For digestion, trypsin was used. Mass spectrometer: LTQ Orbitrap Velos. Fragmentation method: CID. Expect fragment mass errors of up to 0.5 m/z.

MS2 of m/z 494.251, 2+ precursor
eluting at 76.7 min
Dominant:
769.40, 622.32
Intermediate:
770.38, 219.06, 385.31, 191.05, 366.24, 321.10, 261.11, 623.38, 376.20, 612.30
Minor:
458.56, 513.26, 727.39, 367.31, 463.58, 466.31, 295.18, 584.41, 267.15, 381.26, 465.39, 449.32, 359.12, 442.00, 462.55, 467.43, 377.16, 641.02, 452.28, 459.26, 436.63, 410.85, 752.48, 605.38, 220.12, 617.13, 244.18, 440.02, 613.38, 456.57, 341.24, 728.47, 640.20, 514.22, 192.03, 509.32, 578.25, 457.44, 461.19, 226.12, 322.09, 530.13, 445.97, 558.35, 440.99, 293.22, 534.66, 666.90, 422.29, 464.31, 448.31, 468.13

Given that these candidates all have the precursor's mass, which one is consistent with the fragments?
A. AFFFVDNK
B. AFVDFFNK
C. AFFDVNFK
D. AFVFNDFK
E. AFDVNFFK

A, which is AFFFVDNK. Count the b and y ions that match: 11 for A, 6 for B, 6 for C, 5 for D and 5 for E.

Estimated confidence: 0.99
Marked peaks: 191.05 (a2) | 219.06 (b2) | 261.11 (y2) | 359.12 (y3-NH3) | 366.24 (b3) | 367.31 (b3 iso1) | 376.20 (y3) | 377.16 (y3 iso1) | 385.31 (y6++) | 513.26 (b4) | 514.22 (b4 iso1) | 584.41 (a5) | 612.30 (b5) | 613.38 (b5 iso1) | 622.32 (y5) | 623.38 (y5 iso1) | 727.39 (b6) | 728.47 (b6 iso1) | 769.40 (y6) | 770.38 (y6 iso1)